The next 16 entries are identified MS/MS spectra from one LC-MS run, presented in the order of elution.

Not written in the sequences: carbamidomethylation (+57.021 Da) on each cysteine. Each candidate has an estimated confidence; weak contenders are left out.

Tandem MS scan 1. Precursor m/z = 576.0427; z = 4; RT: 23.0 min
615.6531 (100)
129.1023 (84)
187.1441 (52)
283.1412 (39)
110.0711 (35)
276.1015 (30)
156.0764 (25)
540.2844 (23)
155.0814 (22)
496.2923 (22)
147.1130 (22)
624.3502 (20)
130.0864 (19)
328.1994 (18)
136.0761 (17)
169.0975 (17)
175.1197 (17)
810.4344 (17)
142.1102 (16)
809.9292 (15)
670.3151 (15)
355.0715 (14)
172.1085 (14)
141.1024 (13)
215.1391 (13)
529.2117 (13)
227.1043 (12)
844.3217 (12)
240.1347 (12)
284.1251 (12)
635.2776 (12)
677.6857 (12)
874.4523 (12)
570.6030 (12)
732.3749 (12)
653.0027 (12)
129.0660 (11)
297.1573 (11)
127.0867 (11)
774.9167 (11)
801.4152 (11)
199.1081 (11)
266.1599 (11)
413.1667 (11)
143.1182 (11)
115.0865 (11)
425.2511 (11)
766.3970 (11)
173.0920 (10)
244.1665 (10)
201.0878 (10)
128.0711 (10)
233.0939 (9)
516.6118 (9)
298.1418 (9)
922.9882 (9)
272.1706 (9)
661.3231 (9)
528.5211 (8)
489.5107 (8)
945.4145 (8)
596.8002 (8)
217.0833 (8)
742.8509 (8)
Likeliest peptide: SSPGQPEAGAEGAQGRPGRPAPAR
Match probability: 90%
Runners-up: none close
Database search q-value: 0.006; Protein's organism: Oryctolagus cuniculus
Identified fragments:
y3 2+	172.1085
y1	175.1197
y16 3+	516.6118
y17 3+	540.2844
y19 3+	615.6531
y17-NH3 2+	801.4152
y17 2+	809.9292
y17 2+ M+1	810.4344
y18 2+	874.4523
y19 2+	922.9882

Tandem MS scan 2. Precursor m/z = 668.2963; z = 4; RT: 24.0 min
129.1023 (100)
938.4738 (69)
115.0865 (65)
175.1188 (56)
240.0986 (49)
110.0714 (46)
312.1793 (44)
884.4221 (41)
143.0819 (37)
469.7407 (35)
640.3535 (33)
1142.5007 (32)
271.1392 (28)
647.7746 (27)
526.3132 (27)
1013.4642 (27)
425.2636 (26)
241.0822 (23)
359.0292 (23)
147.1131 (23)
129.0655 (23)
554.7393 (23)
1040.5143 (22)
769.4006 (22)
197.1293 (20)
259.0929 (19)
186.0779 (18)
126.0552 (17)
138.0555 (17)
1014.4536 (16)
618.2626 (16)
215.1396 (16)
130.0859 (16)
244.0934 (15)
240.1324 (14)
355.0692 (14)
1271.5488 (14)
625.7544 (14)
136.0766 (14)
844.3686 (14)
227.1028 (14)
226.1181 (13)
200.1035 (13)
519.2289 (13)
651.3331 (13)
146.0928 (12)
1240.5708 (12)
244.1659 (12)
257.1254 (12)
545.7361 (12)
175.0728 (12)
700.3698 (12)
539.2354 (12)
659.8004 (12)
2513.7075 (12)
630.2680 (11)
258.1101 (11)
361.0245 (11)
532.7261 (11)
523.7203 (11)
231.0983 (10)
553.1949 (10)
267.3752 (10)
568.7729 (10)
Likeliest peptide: AAQQQEDKEQNEEEEDENTIHR
Match probability: 99%
Runners-up: none close
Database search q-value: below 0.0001; Protein's organism: Oryctolagus cuniculus
Identified fragments:
imm. H	110.0714
a2	115.0865
b2	143.0819
y1	175.1188
b3	271.1392
y2	312.1793
y3	425.2636
y4	526.3132
y5	640.3535
y6	769.4006
y7	884.4221
y8	1013.4642
y9	1142.5007
y10	1271.5488

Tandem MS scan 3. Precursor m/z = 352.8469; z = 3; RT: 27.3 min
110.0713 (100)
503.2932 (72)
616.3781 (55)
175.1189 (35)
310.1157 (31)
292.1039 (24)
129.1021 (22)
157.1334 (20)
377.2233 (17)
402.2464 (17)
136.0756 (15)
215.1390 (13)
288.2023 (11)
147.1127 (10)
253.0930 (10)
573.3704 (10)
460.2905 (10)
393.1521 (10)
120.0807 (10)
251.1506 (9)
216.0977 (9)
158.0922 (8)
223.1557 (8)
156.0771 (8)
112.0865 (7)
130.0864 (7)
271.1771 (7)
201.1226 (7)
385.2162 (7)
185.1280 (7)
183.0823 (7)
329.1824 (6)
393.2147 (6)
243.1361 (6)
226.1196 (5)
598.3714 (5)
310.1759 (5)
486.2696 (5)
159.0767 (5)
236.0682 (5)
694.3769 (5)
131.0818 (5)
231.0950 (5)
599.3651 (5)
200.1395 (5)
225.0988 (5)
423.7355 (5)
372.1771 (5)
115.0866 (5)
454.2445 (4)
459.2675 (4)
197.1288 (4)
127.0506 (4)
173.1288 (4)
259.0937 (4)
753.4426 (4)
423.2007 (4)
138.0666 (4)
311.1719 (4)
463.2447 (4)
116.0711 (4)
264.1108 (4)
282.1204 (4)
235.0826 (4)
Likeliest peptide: MGDHLTNIR
Match probability: 99%
Runners-up: none close
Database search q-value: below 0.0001
Identified fragments:
imm. H	110.0713
imm. R-NH3	112.0865
y1-NH3	158.0922
y1	175.1189
LT-H2O internal	197.1288
LT internal	215.1390
TN internal	216.0977
HL-CO internal	223.1557
DH-CO internal	225.0988
HL internal	251.1506
DH internal	253.0930
y2-NH3	271.1771
y2	288.2023
GDH internal	310.1157
LTN-H2O internal	311.1719
LTN internal	329.1824
y6 2+	377.2233
y3-NH3	385.2162
y3	402.2464
GDHL internal	423.2007
y8-H2O 2+	454.2445
y8 2+	463.2447
y4-NH3	486.2696
y4	503.2932
y5-H2O	598.3714
y5	616.3781
y6	753.4426

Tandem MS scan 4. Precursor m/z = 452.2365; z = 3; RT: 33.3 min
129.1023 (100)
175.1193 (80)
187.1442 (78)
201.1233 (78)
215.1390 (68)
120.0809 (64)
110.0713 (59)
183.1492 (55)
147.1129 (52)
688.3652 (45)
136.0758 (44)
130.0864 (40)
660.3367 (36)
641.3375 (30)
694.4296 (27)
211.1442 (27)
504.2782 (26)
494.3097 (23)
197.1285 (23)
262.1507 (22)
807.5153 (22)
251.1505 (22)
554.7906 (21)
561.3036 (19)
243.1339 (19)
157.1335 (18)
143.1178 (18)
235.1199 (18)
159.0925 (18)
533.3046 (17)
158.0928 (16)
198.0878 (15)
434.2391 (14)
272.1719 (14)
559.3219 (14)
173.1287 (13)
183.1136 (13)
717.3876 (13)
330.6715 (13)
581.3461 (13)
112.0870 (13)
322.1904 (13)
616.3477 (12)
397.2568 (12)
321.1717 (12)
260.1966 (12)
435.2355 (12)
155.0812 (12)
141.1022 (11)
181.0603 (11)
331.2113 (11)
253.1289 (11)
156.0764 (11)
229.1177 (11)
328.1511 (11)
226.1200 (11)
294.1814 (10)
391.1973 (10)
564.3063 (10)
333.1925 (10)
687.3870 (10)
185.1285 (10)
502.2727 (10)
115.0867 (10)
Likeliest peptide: DLELDKHLESR
Match probability: 99%
Runners-up: none close
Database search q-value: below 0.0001; Protein's organism: Oryctolagus cuniculus
Identified fragments:
imm. H	110.0713
imm. R-NH3	112.0870
y1-NH3	158.0928
y1	175.1193
a2	201.1233
b2	229.1177
y2	262.1507
y5 2+	321.1717
y3	391.1973
y4	504.2782
y9-H2O 2+	554.7906
y5	641.3375

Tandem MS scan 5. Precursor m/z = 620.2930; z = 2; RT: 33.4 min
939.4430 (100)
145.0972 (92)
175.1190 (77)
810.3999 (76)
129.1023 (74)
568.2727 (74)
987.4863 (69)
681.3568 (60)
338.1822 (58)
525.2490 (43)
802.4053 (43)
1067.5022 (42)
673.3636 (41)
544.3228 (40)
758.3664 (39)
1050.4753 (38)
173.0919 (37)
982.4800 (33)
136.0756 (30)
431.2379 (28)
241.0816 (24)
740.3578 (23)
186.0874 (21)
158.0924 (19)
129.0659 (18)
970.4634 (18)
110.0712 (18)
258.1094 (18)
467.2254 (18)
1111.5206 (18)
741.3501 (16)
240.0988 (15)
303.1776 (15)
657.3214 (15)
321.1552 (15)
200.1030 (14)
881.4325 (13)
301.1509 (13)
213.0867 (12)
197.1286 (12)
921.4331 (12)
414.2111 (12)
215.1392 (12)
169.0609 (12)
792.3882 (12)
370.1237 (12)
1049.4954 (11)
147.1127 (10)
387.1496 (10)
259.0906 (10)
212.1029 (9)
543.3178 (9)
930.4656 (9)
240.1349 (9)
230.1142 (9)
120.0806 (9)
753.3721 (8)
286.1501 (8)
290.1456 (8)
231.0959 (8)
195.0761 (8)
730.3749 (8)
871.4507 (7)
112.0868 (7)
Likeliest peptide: TAQEEITEYR
Match probability: 99%
Runners-up: none close
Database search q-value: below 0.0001; Protein's organism: Oryctolagus cuniculus
Identified fragments:
imm. R-NH3	112.0868
imm. Y	136.0756
a2	145.0972
y1-NH3	158.0924
b2	173.0919
y1	175.1190
IT-H2O internal	197.1286
AQ internal	200.1030
TE-H2O internal	213.0867
IT internal	215.1392
QE-CO internal	230.1142
TE internal	231.0959
QE-H2O internal	240.0988
EE-H2O internal	241.0816
QE internal	258.1094
EE internal	259.0906
b3	301.1509
y2-NH3	321.1552
y2	338.1822
QEE internal	387.1496
y3	467.2254
y8-H2O 2+	525.2490
y4	568.2727
y5	681.3568
y6-H2O	792.3882
y6	810.3999
y7-H2O	921.4331
y7	939.4430
y8-H2O	1049.4954
y8-NH3	1050.4753
y8	1067.5022

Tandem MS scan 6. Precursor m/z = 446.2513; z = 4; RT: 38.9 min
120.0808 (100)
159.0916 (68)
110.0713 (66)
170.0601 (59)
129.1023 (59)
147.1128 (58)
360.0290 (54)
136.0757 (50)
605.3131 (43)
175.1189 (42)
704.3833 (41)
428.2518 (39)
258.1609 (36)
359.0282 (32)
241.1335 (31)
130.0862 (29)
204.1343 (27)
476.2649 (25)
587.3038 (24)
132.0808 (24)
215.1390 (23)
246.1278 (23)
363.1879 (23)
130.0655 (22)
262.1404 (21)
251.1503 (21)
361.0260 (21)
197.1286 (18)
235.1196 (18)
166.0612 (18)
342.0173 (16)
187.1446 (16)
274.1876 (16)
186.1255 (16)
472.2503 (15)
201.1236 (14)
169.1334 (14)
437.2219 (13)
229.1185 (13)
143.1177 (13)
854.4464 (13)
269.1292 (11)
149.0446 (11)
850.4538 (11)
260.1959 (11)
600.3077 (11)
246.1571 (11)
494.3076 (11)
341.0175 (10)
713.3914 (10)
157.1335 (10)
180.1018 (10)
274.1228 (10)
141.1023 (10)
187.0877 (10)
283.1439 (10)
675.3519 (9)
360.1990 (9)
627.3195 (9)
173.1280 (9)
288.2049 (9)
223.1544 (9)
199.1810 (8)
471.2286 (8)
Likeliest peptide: LIHPVMIQHIQPEAR
Match probability: 90%
Runners-up: none close
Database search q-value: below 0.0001; Protein's organism: Oryctolagus cuniculus
Identified fragments:
imm. H	110.0713
y1	175.1189
a2	199.1810
y2	246.1571
y4	472.2503
y5	600.3077
y6	713.3914
y7	850.4538

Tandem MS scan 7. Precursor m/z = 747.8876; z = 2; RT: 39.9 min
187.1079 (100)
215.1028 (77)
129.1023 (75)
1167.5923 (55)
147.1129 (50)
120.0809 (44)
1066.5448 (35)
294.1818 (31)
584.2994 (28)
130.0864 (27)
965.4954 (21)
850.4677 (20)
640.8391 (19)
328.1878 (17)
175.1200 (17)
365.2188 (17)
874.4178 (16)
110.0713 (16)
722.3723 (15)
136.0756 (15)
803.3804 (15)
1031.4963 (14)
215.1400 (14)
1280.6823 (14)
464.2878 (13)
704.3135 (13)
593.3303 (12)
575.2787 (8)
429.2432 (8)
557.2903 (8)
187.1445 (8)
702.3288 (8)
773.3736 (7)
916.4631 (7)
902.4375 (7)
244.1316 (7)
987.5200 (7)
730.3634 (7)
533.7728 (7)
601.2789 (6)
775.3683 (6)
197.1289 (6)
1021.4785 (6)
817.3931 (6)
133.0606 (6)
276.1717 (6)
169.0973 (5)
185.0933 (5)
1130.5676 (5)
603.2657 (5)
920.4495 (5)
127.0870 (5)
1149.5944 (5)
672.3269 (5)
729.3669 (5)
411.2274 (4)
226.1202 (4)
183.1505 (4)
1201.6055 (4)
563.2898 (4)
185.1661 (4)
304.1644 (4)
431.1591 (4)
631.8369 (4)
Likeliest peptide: DVITTDKEEVAFK
Match probability: 99%
Runners-up: none close
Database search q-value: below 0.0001; Protein's organism: Oryctolagus cuniculus
Identified fragments:
imm. F	120.0809
y1-H2O	129.1023
y1-NH3	130.0864
y1	147.1129
a2	187.1079
IT-CO internal	187.1445
IT-H2O internal	197.1289
b2	215.1028
IT internal	215.1400
DK internal	244.1316
y2-H2O	276.1717
y2	294.1818
b3	328.1878
y3	365.2188
b4-H2O	411.2274
y4	464.2878
y9 2+	533.7728
y10 2+	584.2994
y5	593.3303
y11-H2O 2+	631.8369
y11 2+	640.8391
y6	722.3723
y7	850.4677
y8	965.4954
b9	1031.4963
y9	1066.5448
b10	1130.5676
y10	1167.5923
b11	1201.6055
y11	1280.6823

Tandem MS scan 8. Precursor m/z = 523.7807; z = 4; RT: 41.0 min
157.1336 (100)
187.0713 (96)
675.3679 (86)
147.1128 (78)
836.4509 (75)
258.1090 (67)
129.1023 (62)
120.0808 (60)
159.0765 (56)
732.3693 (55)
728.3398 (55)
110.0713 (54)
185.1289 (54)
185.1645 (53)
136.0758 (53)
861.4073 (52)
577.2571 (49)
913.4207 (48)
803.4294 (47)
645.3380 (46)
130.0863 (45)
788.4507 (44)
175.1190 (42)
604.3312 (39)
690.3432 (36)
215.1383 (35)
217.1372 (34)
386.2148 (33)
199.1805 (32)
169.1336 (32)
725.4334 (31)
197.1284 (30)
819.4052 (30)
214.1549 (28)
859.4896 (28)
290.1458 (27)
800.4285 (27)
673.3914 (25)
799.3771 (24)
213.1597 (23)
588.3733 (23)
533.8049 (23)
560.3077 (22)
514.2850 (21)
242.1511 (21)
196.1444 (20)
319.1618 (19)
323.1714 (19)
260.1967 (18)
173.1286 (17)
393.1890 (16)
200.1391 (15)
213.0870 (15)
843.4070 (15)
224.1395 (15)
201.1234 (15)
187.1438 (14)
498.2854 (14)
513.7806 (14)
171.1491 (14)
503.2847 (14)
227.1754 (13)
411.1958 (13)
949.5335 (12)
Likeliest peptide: IMRPDDANIAGNVHGGTILK
Match probability: 99%
Runners-up: none close
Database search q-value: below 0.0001; Protein's organism: Oryctolagus cuniculus
Identified fragments:
imm. H	110.0713
y1-H2O	129.1023
y1-NH3	130.0863
y1	147.1128
y3 2+	187.1438
a2	217.1372
IAG internal	242.1511
y2	260.1967
b4	498.2854
y11 2+	533.8049
y6	588.3733
y7	725.4334
b6	728.3398
b7	799.3771
b8	913.4207

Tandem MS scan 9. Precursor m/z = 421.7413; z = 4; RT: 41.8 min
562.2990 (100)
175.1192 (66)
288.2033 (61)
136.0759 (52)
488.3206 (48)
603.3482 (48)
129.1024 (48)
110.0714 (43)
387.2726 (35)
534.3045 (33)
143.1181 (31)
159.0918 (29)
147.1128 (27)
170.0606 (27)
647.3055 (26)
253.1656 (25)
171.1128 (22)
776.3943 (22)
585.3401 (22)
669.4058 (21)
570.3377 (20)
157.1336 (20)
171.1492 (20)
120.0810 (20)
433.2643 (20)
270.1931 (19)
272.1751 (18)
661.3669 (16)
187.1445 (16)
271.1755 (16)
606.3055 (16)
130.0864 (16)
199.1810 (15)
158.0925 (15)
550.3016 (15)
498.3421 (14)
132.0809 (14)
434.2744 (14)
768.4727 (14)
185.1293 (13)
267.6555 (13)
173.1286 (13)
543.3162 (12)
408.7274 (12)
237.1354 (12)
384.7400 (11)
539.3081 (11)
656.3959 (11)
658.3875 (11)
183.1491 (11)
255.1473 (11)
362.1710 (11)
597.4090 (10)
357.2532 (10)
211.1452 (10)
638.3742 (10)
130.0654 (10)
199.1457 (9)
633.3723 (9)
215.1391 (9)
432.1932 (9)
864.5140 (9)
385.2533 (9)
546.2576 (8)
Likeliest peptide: TPYLGDVAVVVHTGKK
Match probability: 90%
Runners-up: none close
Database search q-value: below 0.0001; Protein's organism: Oryctolagus cuniculus
Identified fragments:
imm. H	110.0714
y1-H2O	129.1024
y1-NH3	130.0864
imm. Y	136.0759
y1	147.1128
a2	171.1128
b3	362.1710
y7 2+	384.7400
y8 2+	434.2744
PYLGD internal	546.2576
y5	570.3377
b6	647.3055
y6	669.4058
y7	768.4727
Looks chimeric with: LRYEVDTVLR [z=3] - y1 175.1192, b2 270.1931, y2 288.2033, y3 387.2726, y4 488.3206, b4 562.2990, y5 603.3482, b5 661.3669, b6 776.3943

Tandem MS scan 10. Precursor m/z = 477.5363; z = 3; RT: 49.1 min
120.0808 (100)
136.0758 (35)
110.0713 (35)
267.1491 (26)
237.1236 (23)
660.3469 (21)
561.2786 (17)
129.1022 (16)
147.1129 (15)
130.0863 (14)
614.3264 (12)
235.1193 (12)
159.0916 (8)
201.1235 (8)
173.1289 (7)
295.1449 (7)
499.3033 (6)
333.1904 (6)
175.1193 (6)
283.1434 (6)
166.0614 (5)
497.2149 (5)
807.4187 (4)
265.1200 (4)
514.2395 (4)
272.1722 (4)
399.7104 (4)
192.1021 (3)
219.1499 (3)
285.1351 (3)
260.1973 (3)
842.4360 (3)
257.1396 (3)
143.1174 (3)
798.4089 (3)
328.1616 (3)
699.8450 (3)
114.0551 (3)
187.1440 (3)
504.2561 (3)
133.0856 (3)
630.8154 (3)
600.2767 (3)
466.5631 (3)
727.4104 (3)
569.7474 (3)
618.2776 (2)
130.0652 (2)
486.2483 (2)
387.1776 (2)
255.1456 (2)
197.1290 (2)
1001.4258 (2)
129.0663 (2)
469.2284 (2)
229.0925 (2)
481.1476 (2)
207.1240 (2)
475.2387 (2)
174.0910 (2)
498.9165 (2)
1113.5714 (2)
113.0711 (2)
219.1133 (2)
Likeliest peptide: NNEDCVEM(ox)YIK
Match probability: 90%
Runners-up: none close
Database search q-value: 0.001; Protein's organism: Oryctolagus cuniculus
Identified fragments:
y1-H2O	129.1022
y1-NH3	130.0863
imm. Y	136.0758
y1	147.1129
b2	229.0925
y2	260.1973
y6 2+	399.7104
y6	798.4089

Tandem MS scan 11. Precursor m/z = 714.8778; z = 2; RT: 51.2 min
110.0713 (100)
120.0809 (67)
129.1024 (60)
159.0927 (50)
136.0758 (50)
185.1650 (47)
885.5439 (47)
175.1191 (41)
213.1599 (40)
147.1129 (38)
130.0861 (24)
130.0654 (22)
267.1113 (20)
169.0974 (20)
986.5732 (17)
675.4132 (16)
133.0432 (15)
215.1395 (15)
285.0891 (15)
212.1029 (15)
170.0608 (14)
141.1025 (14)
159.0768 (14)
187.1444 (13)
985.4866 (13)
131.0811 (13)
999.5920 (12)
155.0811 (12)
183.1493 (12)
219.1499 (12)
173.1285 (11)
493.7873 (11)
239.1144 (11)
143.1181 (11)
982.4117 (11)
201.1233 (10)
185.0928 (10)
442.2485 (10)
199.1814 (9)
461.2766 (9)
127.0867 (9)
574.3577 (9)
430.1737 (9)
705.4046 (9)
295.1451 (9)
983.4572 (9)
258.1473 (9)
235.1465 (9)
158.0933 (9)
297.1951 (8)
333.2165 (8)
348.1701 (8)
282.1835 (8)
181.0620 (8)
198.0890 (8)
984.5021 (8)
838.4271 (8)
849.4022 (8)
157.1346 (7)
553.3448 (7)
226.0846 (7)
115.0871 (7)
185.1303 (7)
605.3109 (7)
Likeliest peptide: WDQNPLTLQSVK
Match probability: 99%
Runners-up: none close
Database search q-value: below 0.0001; Protein's organism: Oryctolagus cuniculus
Identified fragments:
y1-H2O	129.1024
y1-NH3	130.0861
y1	147.1129
imm. W	159.0927
y3	333.2165
b3	430.1737
y4	461.2766
y5	574.3577
y6	675.4132
y8	885.5439
y9	999.5920

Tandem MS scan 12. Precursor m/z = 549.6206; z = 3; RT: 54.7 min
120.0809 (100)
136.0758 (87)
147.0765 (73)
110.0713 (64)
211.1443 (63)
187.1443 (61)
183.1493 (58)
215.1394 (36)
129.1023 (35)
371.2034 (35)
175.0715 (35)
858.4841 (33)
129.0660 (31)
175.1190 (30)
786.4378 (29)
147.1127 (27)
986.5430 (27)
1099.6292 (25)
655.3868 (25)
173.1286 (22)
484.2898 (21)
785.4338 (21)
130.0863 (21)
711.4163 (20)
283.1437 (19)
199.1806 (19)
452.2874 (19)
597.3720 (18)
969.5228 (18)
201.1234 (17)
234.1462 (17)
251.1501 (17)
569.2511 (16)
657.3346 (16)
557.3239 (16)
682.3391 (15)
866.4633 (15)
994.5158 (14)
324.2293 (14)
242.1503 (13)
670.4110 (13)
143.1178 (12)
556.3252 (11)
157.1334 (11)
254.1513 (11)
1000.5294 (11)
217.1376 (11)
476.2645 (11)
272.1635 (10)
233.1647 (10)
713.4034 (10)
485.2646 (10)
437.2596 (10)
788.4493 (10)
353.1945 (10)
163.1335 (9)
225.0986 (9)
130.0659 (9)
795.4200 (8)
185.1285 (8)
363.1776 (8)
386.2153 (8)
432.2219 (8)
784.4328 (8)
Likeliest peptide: LSPAFHQALLSFCR
Match probability: 99%
Runners-up: none close
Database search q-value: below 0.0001; Protein's organism: Oryctolagus cuniculus
Identified fragments:
imm. H	110.0713
imm. F	120.0809
a2	173.1286
y1	175.1190
b2	201.1234
y4	569.2511
y5	682.3391
y6	795.4200
y7	866.4633
y8	994.5158

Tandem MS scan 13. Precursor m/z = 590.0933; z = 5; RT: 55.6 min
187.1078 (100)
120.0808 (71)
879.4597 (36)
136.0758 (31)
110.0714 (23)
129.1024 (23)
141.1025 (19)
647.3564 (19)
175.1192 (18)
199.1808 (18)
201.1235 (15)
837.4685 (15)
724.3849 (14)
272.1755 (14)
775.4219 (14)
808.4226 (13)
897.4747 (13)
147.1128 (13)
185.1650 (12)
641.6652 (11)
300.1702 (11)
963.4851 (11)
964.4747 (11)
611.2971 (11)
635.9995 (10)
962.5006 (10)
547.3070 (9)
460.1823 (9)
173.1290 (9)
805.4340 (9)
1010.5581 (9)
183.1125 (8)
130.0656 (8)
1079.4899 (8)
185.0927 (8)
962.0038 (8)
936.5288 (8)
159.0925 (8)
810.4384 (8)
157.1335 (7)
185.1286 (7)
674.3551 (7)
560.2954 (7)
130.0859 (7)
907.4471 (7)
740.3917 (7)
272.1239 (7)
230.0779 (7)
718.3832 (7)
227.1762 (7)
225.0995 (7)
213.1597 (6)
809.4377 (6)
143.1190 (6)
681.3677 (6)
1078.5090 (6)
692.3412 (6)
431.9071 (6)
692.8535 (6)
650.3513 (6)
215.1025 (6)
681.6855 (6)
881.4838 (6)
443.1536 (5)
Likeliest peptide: IAQNDHDLGDTSTVADPSVISHLFTHR
Match probability: 90%
Runners-up: none close
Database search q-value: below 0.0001; Protein's organism: Oryctolagus cuniculus
Identified fragments:
imm. H	110.0714
imm. F	120.0808
a2	157.1335
y1	175.1192
b2	185.1286
y11 3+	431.9071
y4	560.2954
y11 2+	647.3564
y20 3+	718.3832
y13 2+	740.3917
y6	810.4384
y7-H2O	879.4597
y7	897.4747
y8	1010.5581
b10	1079.4899

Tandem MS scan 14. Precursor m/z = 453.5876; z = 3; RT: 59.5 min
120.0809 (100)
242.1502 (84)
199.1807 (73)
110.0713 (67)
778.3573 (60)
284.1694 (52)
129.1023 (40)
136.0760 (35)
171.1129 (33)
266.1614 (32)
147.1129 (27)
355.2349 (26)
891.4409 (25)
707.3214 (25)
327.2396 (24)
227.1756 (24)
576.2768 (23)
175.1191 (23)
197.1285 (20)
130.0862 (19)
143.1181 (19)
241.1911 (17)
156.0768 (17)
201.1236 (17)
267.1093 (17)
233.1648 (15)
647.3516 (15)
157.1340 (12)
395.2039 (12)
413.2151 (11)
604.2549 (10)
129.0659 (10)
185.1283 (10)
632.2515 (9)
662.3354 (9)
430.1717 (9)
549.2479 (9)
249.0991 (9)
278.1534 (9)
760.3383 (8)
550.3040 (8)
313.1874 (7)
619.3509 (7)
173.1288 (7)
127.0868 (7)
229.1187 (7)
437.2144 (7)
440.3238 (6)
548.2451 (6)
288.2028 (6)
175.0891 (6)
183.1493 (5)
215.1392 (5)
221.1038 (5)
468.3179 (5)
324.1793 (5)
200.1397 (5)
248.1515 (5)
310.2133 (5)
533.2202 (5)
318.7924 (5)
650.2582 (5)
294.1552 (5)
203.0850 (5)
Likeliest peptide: QILLQTQLMDR
Match probability: 98%
Runners-up: none close
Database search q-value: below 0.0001
Identified fragments:
y1	175.1191
b2	242.1502
a3	327.2396
b3	355.2349
y7-H2O 2+	437.2144
a4	440.3238
b4	468.3179
y9-H2O 2+	550.3040
y5	662.3354
y7	891.4409

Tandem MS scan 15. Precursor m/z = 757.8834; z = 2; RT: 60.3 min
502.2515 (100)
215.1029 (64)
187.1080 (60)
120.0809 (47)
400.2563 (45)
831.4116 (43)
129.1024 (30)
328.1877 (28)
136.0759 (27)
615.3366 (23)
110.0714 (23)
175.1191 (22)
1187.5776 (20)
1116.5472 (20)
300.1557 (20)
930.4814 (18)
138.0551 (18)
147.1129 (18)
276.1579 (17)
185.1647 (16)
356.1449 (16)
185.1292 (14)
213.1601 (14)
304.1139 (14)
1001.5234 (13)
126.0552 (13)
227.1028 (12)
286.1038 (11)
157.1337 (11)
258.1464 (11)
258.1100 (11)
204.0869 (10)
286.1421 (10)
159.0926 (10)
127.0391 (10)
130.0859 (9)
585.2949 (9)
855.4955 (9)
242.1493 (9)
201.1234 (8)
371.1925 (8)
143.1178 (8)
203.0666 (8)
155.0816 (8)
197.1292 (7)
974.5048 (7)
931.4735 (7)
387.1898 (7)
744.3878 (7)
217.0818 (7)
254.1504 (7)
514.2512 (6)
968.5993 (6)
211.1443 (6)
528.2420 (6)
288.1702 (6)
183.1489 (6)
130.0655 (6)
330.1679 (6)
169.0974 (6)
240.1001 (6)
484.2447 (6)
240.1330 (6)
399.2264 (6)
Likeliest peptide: DVLADAVSELPEEK
Match probability: 99%
Runners-up: none close
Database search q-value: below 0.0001
Identified fragments:
y1-H2O	129.1024
y1-NH3	130.0859
y1	147.1129
LA-CO internal	157.1337
LP-CO internal	183.1489
LA internal	185.1292
VL-CO internal	185.1647
a2	187.1080
LP internal	211.1443
VL internal	213.1601
b2	215.1029
SE internal	217.0818
PE internal	227.1028
ADA internal	258.1100
y2-H2O	258.1464
y2	276.1579
DAV internal	286.1421
LAD internal	300.1557
b3	328.1877
SEL internal	330.1679
PEE internal	356.1449
LADA internal	371.1925
y3-H2O	387.1898
b4	399.2264
y4-H2O	484.2447
y4	502.2515
b5	514.2512
b6	585.2949
y5	615.3366
y6	744.3878
y7	831.4116
y8	930.4814
y9	1001.5234
y10	1116.5472
y11	1187.5776

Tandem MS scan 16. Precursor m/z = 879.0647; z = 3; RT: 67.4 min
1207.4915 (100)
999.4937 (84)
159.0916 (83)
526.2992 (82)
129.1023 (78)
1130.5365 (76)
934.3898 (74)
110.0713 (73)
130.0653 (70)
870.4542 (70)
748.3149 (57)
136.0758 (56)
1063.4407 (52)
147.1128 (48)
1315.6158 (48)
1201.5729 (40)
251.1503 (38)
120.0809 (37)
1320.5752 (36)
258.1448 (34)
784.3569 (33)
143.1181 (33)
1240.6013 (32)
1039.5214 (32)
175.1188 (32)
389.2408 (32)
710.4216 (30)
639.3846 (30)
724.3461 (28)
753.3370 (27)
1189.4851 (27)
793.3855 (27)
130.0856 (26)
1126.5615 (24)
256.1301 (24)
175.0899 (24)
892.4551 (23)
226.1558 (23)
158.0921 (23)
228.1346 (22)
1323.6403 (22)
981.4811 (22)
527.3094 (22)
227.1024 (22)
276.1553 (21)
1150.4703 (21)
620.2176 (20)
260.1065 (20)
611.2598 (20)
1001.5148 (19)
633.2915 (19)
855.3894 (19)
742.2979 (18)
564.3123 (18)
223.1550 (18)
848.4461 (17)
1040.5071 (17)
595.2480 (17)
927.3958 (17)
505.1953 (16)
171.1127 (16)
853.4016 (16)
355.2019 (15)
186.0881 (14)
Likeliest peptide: KPEYDDWESGLNAMECALHLEK
Match probability: 99%
Runners-up: none close
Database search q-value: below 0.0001
Identified fragments:
imm. H	110.0713
y1-H2O	129.1023
y1-NH3	130.0856
imm. Y	136.0758
GL-CO internal	143.1181
y1	147.1128
NA-CO internal	158.0921
imm. W	159.0916
GL internal	171.1127
NA internal	186.0881
LH-CO internal	223.1550
b2	226.1558
PE internal	227.1024
LN internal	228.1346
LH internal	251.1503
y2-H2O	258.1448
y2	276.1553
b3	355.2019
y3	389.2408
PEYD internal	505.1953
y4	526.2992
b10-H2O 2+	595.2480
PEYDD internal	620.2176
b5	633.2915
y5	639.3846
y6	710.4216
b6	748.3149
b13 2+	753.3370
y7	870.4542
b7	934.3898
y8-H2O	981.4811
y8	999.4937
b8	1063.4407
y9	1130.5365
b9	1150.4703
b10-H2O	1189.4851
y10	1201.5729
b10	1207.4915
y11	1315.6158
b11	1320.5752

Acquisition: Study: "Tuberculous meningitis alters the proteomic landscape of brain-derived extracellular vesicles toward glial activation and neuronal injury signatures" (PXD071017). The biological material was derived from Oryctolagus cuniculus. Sample conditions: material: brain-derived extracellular vesicles. Proteolysis: trypsin. Data acquired on Orbitrap Exploris 240.